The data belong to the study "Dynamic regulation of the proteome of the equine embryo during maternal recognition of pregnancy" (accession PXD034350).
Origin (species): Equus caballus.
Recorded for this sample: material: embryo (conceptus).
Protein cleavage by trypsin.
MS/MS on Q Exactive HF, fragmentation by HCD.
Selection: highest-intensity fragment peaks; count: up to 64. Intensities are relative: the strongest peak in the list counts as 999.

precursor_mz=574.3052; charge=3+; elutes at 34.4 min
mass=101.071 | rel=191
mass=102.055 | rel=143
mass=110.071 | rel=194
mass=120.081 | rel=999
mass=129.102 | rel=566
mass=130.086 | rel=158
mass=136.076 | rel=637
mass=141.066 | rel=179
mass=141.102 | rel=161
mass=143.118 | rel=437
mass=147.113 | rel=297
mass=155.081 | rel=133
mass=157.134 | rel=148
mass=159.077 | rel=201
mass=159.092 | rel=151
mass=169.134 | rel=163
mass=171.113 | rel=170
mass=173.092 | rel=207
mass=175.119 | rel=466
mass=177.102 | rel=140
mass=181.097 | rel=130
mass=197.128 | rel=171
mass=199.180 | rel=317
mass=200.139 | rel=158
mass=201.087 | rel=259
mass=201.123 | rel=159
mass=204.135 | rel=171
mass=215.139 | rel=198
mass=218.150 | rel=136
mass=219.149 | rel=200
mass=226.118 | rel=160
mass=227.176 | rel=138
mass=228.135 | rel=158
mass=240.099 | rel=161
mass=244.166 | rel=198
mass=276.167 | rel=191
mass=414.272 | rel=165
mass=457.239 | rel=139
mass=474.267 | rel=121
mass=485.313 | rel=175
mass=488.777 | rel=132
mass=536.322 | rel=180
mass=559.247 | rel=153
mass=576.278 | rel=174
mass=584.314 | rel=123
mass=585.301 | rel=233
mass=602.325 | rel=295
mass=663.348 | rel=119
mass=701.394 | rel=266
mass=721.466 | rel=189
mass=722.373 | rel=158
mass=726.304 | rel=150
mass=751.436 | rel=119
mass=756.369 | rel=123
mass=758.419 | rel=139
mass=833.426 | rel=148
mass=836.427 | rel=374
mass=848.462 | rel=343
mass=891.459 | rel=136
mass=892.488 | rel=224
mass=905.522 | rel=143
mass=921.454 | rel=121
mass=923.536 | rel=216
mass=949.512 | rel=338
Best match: LGGNYAPTVFVQQQAK
Est. probability: 99%
Other contenders: n/a
Modified residues: none | Theoretical neutral mass: 1719.8944 Da | Error: -0.4 ppm | Matched intensity: 43% | Bond coverage: 9 of 15 | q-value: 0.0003 | Organism: Equus caballus | Order not shown by the fragments: L1-G2, N4-A6, P7-V9
What each peak is:
m/z 120.081: imm. F
m/z 136.076: imm. Y
m/z 129.102: y1-18
m/z 143.118: a2
m/z 848.462: y7
m/z 147.113: y1
m/z 602.325: y5
m/z 701.394: y6
m/z 585.301: y5-17
m/z 101.071: imm. Q
m/z 576.278: b6
m/z 171.113: b2
m/z 201.123: y2-17
m/z 200.139: a3
m/z 228.135: b3
m/z 130.086: y1-17
m/z 559.247: b6-17
m/z 457.239: y4-17
m/z 218.150: y2
m/z 756.369: b8-18
m/z 474.267: y4